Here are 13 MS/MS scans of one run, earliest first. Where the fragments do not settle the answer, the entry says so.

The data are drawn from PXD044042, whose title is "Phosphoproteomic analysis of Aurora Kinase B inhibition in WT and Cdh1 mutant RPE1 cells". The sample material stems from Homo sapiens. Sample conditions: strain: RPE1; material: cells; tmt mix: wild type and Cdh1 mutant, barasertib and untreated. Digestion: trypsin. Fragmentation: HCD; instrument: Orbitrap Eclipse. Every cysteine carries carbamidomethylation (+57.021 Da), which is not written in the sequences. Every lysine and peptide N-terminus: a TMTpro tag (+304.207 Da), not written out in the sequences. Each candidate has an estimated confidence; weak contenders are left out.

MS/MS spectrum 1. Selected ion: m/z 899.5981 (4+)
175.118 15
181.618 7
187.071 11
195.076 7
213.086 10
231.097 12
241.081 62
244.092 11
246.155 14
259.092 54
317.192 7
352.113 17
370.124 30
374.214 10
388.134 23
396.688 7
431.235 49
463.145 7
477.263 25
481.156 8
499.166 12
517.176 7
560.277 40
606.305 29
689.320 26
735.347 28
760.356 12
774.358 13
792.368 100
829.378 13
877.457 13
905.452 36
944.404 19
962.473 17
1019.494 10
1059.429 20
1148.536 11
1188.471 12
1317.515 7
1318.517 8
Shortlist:
#1 GDEEGLGGEEEEEEEEEEEDDS(ph)AEEGGAAR (confidence 99%)
Mods: phosphorylation on S22; Intensity explained: 91%; Bonds covered: 16 of 29; Taxon: Homo sapiens; Order taken from the database: G1-D2, E10-S22
Annotation: y_1 +R (175.118) | y_2 +A (246.155) | y_3 +A (317.192) | y_4 +G (374.214) | y_5 +G (431.235) | y_6 +E (560.277) | y_7 +E (689.320) | y_8 +A (760.356) | b_2 +GD (477.263) | b_3 +E (606.305) | b_4 +E (735.347) | b_5 +G (792.368) | b_6 +L (905.452) | b_7 +G (962.473) | b_8 +G (1019.494) | b_9 +E (1148.536) | y_9-H3PO4 (829.378) | y_10-H3PO4 (944.404) | y_11-H3PO4 (1059.429) | y_12-H3PO4 (1188.471) | y_13-H3PO4 (1317.515) | b_5-H2O (774.358) | a_6 (877.457) | int. EG (187.071) | int. EE-CO (231.097) | int. EE-H2O (241.081) | int. GGE (244.092) | int. EE (259.092) | int. EEE-H2O (370.124) | int. EEE (388.134) | int. EEEE (517.176) | y_13-H3PO4 isotope (1318.517)

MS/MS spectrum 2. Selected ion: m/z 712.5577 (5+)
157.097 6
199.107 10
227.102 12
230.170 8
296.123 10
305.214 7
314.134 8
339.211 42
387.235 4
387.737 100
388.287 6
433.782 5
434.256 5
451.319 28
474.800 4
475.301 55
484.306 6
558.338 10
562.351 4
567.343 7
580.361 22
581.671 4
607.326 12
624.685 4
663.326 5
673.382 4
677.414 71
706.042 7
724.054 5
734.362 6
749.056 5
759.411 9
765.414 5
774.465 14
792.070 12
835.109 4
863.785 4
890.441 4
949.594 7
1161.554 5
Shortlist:
#1 EKT(ph)PS(ph)PKEEDEEPESPPEK (confidence 45%)
#2 EKT(ph)PSPKEEDEEPES(ph)PPEK (confidence 25%)
#3 EKTPS(ph)PKEEDEEPES(ph)PPEK (confidence 20%)
The fragments leave the site open.
Taxon: Homo sapiens
Annotation for the first candidate: y_1 +K (451.319) | y_2 +E (580.361) | y_3 +P (677.414) | y_3++ (339.211) | y_4 +P (774.465) | y_4++ (387.737) | b_1 +E (434.256) | b_2++ +K (433.782) | y_2-H2O (562.351) | b_3-H3PO4 (949.594) | b_3-H3PO4++ (475.301) | b_5-H3PO4++ (607.326) | p++++ (890.441) | int. EP-CO (199.107) | int. EP (227.102) | int. PES-H2O (296.123) | int. PES (314.134) | whole tag (305.214)

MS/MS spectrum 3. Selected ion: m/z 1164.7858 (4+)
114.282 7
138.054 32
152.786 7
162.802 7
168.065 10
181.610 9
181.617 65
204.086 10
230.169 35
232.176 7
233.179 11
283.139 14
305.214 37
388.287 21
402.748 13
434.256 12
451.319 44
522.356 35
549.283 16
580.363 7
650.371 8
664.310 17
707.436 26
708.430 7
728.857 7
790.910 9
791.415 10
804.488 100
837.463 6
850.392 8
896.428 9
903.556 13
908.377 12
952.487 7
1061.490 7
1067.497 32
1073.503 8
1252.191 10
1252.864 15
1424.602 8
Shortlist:
#1 EDDEDKDEDEEDEEDKEEDEEEDVPGQAK (confidence 90%)
Mods: only the fixed ones; Intensity explained: 48%; Bonds covered: 10 of 28; Taxon: Homo sapiens; Order taken from the database: E4-D5, K6-D9, E10-D23, G26-Q27
Annotation: y_1 +K (451.319) | y_2 +A (522.356) | y_4 +GQ (707.436) | y_5 +P (804.488) | y_5++ (402.748) | y_6 +V (903.556) | b_1 +E (434.256) | b_2 +D (549.283) | b_3 +D (664.310) | b_5 +ED (908.377) | b_9++ (850.392) | int. PGQ (283.139) | whole tag (305.214)

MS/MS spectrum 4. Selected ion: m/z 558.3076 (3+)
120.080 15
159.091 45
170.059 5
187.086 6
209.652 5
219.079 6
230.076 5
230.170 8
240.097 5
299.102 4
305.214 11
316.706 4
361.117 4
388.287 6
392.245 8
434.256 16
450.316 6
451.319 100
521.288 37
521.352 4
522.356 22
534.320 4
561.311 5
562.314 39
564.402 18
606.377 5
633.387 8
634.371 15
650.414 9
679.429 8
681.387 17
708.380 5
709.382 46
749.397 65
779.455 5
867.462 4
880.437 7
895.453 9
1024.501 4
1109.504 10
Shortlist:
#1 SEIDMNDIK (confidence 99%)
Mods: only the fixed ones; Intensity explained: 48%; Bonds covered: 8 of 8; Taxon: Homo sapiens; Order taken from the database: none
Annotation: y_1 +K (451.319) | y_2 +I (564.402) | y_3 +D (679.429) | b_1 +S (392.245) | b_2 +E (521.288) | b_3 +I (634.371) | b_4 +D (749.397) | b_5 +M (880.437) | b_7 +ND (1109.504) | a_3 (606.377) | int. ND (230.076) | int. DMN (361.117) | whole tag (305.214)

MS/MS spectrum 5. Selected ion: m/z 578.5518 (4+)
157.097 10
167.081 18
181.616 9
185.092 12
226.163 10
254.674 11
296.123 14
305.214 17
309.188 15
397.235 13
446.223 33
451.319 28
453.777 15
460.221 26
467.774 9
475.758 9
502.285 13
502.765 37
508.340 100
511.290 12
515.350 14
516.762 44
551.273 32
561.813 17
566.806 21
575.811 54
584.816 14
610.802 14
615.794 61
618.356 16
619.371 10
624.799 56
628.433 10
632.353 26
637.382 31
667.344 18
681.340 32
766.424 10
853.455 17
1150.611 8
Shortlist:
#1 RSS(ph)GFISELPSEEGK (confidence 65%)
#2 RS(ph)SGFISELPSEEGK (confidence 35%)
The fragments leave the site open.
Taxon: Homo sapiens
Annotation for the first candidate: y_1 +K (451.319) | y_1++ (226.163) | y_2 +G (508.340) | y_2++ (254.674) | y_3 +E (637.382) | y_4 +E (766.424) | y_5 +S (853.455) | y_6++ +P (475.758) | b_5++ (460.221) | b_6++ +I (516.762) | b_8++ +SE (624.799) | b_9++ +L (681.340) | y_3-H2O (619.371) | b_3-H3PO4++ (309.188) | b_6-H3PO4++ (467.774) | b_7-H3PO4++ (511.290) | b_7-H2O++ (551.273) | b_8-H3PO4 (1150.611) | b_8-H3PO4++ (575.811) | b_8-H2O++ (615.794) | b_9-H3PO4++ (632.353) | int. PS-CO (157.097) | int. PS-H2O (167.081) | int. PS (185.092) | whole tag (305.214)

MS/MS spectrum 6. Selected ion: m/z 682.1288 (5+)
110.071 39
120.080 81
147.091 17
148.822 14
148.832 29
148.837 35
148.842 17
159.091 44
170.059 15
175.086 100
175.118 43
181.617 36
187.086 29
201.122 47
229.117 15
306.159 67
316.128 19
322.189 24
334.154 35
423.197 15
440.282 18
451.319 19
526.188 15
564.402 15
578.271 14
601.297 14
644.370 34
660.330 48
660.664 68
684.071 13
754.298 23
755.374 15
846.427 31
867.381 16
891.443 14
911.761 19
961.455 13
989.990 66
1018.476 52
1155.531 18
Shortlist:
#1 FWEVISDEHGIDPTGTYHGDSDLQLDR (confidence 60%)
Annotation: y_1 +R (175.118) | y_5 (644.370) | y_7 +SD (846.427) | y_8 +D (961.455) | y_9 +G (1018.476) | y_10 +H (1155.531) | y_10++ (578.271) | int. HGID (423.197) | immonium H (110.071) | immonium F (120.080) | immonium W (159.091)

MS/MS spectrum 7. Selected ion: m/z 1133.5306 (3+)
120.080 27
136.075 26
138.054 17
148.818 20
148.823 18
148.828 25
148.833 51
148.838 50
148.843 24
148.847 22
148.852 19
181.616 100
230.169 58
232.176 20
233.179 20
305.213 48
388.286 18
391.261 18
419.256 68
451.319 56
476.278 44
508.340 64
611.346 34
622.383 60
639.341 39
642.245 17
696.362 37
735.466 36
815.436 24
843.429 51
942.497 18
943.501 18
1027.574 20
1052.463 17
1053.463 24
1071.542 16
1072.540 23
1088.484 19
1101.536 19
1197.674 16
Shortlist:
#1 NGYGFVEFEDS(ph)RDADDAVYELNGK (confidence 99%)
Mods: phosphorylation on S11; Intensity explained: 57%; Bonds covered: 13 of 23; Taxon: Homo sapiens; Order taken from the database: F8-D16, A17-V18, Y19-E20
Annotation: y_1 +K (451.319) | y_2 +G (508.340) | y_3 +N (622.383) | y_4 +L (735.466) | y_6 +YE (1027.574) | y_8 +AV (1197.674) | b_1 +N (419.256) | b_2 +G (476.278) | b_3 +Y (639.341) | b_4 +G (696.362) | b_5 +F (843.429) | b_6 +V (942.497) | b_7 +E (1071.542) | b_16-H3PO4++ (1052.463) | a_1 (391.261) | a_3 (611.346) | a_5 (815.436) | immonium F (120.080) | immonium Y (136.075) | whole tag (305.213) | b_6 isotope (943.501)

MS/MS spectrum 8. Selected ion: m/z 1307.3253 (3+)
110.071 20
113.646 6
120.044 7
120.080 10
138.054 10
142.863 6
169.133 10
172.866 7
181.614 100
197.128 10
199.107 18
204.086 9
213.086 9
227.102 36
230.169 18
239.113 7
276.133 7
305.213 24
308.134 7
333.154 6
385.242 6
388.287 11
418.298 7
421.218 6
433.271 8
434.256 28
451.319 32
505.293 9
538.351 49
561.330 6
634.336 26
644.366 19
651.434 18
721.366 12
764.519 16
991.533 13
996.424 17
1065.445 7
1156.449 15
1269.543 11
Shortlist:
#1 EAESCDCLQGFQLTHSLGGGTGSGMGTLLISK (confidence 75%)
#2 EAESCDCLQGFQLTHSLGGGTGSGMGTLLLSK (confidence 15%)
The sequence fits with Ile and with Leu.
Annotation for the first candidate: y_1 +K (451.319) | y_2 +S (538.351) | y_3 +I (651.434) | y_4 +L (764.519) | b_1 +E (434.256) | b_2 +A (505.293) | b_3 +E (634.336) | b_4 +S (721.366) | b_6 +CD (996.424) | b_7 +C (1156.449) | b_8 +L (1269.543) | int. TH (239.113) | int. FQ (276.133) | int. QGF (333.154) | int. GTLL (385.242) | immonium H (110.071) | immonium F (120.080) | whole tag (305.213)

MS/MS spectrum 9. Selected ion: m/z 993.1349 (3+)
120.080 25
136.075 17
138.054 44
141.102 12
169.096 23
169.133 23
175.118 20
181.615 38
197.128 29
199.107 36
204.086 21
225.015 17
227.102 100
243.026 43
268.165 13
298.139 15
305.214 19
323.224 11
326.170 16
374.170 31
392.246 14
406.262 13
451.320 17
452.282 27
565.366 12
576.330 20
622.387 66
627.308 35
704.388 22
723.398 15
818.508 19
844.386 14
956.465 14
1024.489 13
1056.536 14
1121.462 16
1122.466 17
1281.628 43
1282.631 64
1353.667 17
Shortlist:
#1 TS(ph)TFCGTPEFLAPEVLTDTSYTR (confidence 45%)
#2 TST(ph)FCGTPEFLAPEVLTDTSYTR (confidence 35%)
#3 TSTFCGT(ph)PEFLAPEVLTDTSYTR (confidence 5%)
The fragments leave the site open.
Taxon: Homo sapiens
Annotation for the first candidate: y_1 +R (175.118) | y_5 (627.308) | y_8 +LTD (956.465) | y_11 +PEV (1281.628) | b_1 +T (406.262) | b_3-H3PO4 (576.330) | b_4-H3PO4 (723.398) | b_7-H2O (1121.462) | int. APE (298.139) | int. PEV (326.170) | int. PEF (374.170) | immonium F (120.080) | immonium Y (136.075) | whole tag (305.214) | b_7-H2O isotope (1122.466) | y_11 isotope (1282.631)

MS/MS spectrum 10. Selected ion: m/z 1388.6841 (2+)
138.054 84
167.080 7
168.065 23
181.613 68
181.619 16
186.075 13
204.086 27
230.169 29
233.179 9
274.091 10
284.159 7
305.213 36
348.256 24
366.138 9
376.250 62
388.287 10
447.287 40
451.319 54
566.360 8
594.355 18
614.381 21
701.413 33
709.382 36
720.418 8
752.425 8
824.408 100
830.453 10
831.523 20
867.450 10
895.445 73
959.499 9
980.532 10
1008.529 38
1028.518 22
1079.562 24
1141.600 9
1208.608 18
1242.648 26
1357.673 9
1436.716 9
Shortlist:
#1 AAFDDAIAELDTLS(ph)EESYK (confidence 98%)
Mods: phosphorylation on S14; Intensity explained: 67%; Bonds covered: 15 of 18; Taxon: Homo sapiens; Order taken from the database: L10-D11, T12-S14
Annotation: y_1 +K (451.319) | y_2 +Y (614.381) | y_3 +S (701.413) | y_4 +E (830.453) | y_5 +E (959.499) | b_1 +A (376.250) | b_2 +A (447.287) | b_3 +F (594.355) | b_4 +D (709.382) | b_5 +D (824.408) | b_6 +A (895.445) | b_7 +I (1008.529) | b_8 +A (1079.562) | b_9 +E (1208.608) | b_11 +LD (1436.716) | y_6-H3PO4 (1028.518) | y_7-H3PO4 (1141.600) | y_8-H3PO4 (1242.648) | y_9-H3PO4 (1357.673) | a_1 (348.256) | a_3 (566.360) | a_6 (867.450) | a_7 (980.532) | whole tag (305.213)

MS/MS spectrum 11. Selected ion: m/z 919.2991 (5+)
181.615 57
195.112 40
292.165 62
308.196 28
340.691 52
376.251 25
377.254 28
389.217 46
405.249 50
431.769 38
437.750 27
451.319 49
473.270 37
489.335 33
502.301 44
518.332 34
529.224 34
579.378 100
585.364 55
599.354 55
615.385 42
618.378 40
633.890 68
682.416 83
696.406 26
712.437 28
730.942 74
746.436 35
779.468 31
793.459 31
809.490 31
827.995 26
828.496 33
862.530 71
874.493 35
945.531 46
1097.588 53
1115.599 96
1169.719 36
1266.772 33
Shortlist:
#1 ALEQQAST(ph)PPPPPPPPLLPGSSAEPPPPPPPPPLPSVGAK (confidence 55%)
#2 ALEQQAS(ph)TPPPPPPPPLLPGSSAEPPPPPPPPPLPSVGAK (confidence 25%)
#3 ALEQQASTPPPPPPPPLLPGS(ph)SAEPPPPPPPPPLPSVGAK (confidence 5%)
#4 ALEQQASTPPPPPPPPLLPGSS(ph)AEPPPPPPPPPLPSVGAK (confidence 5%)
The fragments leave the site open.
Taxon: Homo sapiens
Annotation for the first candidate: y_1 +K (451.319) | y_3 +GA (579.378) | y_6 +PSV (862.530) | y_6++ (431.769) | y_9 +PPL (1169.719) | y_9++ (585.364) | y_10 +P (1266.772) | y_10++ (633.890) | y_11++ +P (682.416) | y_12++ +P (730.942) | y_13++ +P (779.468) | y_14++ +P (827.995) | b_1 +A (376.251) | b_2 +L (489.335) | b_3 +E (618.378) | b_4 +Q (746.436) | b_5 +Q (874.493) | b_6 +A (945.531) | b_8-H3PO4 (1115.599) | int. PP (195.112) | int. PPP (292.165) | int. PPL (308.196) | int. PPPP (389.217) | int. PPPL (405.249) | int. PPPPL (502.301) | int. PPPLL (518.332) | int. PGSSAE (529.224) | int. PPPPPL (599.354) | int. PPPPLL (615.385) | y_14++ isotope (828.496)

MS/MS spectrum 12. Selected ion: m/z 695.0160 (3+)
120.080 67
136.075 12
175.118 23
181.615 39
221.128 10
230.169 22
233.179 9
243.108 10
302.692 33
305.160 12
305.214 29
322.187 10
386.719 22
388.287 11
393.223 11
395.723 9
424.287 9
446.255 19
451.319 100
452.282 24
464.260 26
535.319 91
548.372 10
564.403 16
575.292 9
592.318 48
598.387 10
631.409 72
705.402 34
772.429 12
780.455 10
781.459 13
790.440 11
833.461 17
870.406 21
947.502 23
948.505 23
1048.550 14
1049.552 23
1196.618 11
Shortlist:
#1 FT(ph)PGTFTNQIQAAFR (confidence 99%)
Mods: phosphorylation on T2; Intensity explained: 53%; Bonds covered: 10 of 14; Taxon: Homo sapiens; Order taken from the database: T2-F6
Annotation: y_1 +R (175.118) | y_2 +F (322.187) | y_3 +A (393.223) | y_4 +A (464.260) | y_5 +Q (592.318) | y_6 +I (705.402) | y_7 +Q (833.461) | y_8 +N (947.502) | y_9 +T (1048.550) | b_1 +F (452.282) | y_2-NH3 (305.160) | y_5-NH3 (575.292) | b_2-H3PO4 (535.319) | b_5-H3PO4 (790.440) | b_5-H2O (870.406) | a_1 (424.287) | int. NQ (243.108) | immonium F (120.080) | whole tag (305.214) | y_8 isotope (948.505)

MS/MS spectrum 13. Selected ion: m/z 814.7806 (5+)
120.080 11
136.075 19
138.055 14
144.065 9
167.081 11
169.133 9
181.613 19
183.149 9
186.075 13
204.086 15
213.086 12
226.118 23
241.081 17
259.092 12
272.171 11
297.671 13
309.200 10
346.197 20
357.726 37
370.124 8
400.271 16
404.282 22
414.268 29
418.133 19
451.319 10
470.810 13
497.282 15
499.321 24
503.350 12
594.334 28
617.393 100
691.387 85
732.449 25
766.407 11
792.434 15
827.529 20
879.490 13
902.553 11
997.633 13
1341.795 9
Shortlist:
#1 VVNPLIGLLGEYGGDSDY(ph)EEEEEEEQTPPPQPR (confidence 40%)
#2 VVNPLIGLLGEY(ph)GGDSDYEEEEEEEQTPPPQPR (confidence 35%)
#3 VVNPLIGLLGEYGGDS(ph)DYEEEEEEEQTPPPQPR (confidence 10%)
The fragments leave the site open.
Taxon: Homo sapiens
Annotation for the first candidate: y_2 +PR (272.171) | y_4 +PQ (497.282) | y_5 +P (594.334) | y_5++ (297.671) | y_6 +P (691.387) | y_6++ (346.197) | y_7 +T (792.434) | b_1 +V (404.282) | b_2 +V (503.350) | b_3 +N (617.393) | b_5 +PL (827.529) | b_7 +IG (997.633) | int. PQ (226.118) | int. EE-H2O (241.081) | int. EE (259.092) | immonium Y (136.075)